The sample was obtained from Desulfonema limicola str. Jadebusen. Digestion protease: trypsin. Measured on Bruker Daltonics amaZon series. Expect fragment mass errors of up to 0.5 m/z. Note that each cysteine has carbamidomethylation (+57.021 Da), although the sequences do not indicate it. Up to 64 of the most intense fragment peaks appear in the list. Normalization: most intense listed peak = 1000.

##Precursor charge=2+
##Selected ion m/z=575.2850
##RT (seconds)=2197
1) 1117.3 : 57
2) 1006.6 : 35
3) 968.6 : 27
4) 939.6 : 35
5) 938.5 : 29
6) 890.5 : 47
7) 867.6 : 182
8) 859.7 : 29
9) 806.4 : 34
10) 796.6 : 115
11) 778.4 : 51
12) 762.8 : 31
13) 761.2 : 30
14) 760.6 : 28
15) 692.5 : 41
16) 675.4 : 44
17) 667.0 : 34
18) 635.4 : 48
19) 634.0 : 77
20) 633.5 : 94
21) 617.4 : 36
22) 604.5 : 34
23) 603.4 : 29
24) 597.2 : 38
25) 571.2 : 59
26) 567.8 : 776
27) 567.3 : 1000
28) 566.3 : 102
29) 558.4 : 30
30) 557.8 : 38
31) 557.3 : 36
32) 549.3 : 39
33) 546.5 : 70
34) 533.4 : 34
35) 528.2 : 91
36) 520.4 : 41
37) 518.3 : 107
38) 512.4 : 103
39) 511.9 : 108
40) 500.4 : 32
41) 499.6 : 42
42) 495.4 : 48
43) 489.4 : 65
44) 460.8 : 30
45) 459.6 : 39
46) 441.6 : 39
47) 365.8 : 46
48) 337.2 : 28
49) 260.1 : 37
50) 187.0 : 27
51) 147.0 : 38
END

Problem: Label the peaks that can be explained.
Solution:
337.2 → b4-NH3
489.4 → y4
518.3 → y10++
546.5 → y5
566.3 → precursor-H2O++
604.5 → b6
633.5 → y6
796.6 → y7
867.6 → y8
890.5 → b9

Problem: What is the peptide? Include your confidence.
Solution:
1) NPAAYSGNDLK (confidence 99%)

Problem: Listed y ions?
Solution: y4, y5, y6, y7, y8 and y10.